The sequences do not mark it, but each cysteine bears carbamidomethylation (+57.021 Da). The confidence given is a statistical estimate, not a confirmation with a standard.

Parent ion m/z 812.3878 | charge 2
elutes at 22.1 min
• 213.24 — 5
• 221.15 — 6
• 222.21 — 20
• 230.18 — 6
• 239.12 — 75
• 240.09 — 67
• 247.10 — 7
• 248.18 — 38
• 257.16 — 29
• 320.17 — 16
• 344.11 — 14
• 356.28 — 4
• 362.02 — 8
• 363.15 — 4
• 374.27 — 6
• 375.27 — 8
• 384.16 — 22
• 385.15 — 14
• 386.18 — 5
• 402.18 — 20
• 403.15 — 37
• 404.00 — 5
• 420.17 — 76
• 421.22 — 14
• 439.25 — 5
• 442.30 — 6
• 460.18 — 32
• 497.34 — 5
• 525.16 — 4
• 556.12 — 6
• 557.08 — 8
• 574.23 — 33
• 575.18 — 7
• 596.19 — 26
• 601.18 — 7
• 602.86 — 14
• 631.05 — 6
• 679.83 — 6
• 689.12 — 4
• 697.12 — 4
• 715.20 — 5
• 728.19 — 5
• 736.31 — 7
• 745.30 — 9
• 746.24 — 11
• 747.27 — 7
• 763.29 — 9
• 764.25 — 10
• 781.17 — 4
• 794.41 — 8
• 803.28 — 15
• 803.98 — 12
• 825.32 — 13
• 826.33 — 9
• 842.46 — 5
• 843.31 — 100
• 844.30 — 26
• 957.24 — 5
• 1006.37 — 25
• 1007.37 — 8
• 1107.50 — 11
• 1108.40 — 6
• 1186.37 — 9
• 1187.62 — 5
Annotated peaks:
ion	m/z
y(2)-H2O	230.18
b(2)-H2O	239.12
y(2)	248.18
b(2)	257.16
y(3)	363.15
b(3)-H2O	402.18
b(3)-NH3	403.15
b(3)-NH3 iso1	404.00
b(3)	420.17
b(3) iso1	421.22
y(4)	460.18
y(5)	574.23
y(5) iso1	575.18
b(5)-NH3	601.18
y(11)^2	602.86
y(6)	689.12
y(7)-H2O	728.19
y(7)	746.24
y(7) iso1	747.27
b(6)-H2O	763.29
b(6)-NH3	764.25
p-H2O^2	803.28
y(8)-H2O	825.32
y(8)	843.31
y(8) iso1	844.30
y(9)	1006.37
y(9) iso1	1007.37
y(10)	1107.50
y(10) iso1	1108.40
Candidate peptides:
1. QKYPTYPGDNPDTK, very strong, 99%
Modifications: none
Molecular formula: C72H106N18O25
Calculated mass: 1622.7577 Da
Mass error: +2.1 ppm
Share of listed intensity explained: 65%
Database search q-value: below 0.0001
Precursor neutral mass: 1622.761 Da

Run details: The biological material was derived from Bacillus subtilis subsp. subtilis NCIB 3610 = ATCC 6051 = DSM 10. Recorded for this sample: strain: NCIB 3610; material: pellicle biofilm cells; time: 28 h. The sample was digested using trypsin. Tandem mass spectra were obtained by HCD. The fragment scans are low resolution (about ±0.5 m/z).